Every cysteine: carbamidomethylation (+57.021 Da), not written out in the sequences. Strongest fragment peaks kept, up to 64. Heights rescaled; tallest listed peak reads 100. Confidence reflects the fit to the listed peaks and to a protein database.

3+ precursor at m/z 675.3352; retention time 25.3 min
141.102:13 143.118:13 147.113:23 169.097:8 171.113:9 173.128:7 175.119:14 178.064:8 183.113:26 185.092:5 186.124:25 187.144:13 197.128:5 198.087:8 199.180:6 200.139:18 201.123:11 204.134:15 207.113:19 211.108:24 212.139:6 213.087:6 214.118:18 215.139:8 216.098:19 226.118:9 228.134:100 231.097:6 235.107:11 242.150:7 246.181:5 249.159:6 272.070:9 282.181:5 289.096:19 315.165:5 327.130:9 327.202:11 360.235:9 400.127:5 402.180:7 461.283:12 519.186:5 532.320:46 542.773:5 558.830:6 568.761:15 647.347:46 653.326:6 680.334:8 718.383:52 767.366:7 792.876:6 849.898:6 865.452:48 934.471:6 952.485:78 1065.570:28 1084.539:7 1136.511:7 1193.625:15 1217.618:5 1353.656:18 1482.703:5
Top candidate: no peptide assigned

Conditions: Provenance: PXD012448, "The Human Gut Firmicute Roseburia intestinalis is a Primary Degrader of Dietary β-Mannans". Source species: Roseburia intestinalis L1-82. The protein sample was treated with trypsin for digestion. Fragmentation was carried out by HCD, with Q Exactive as the instrument.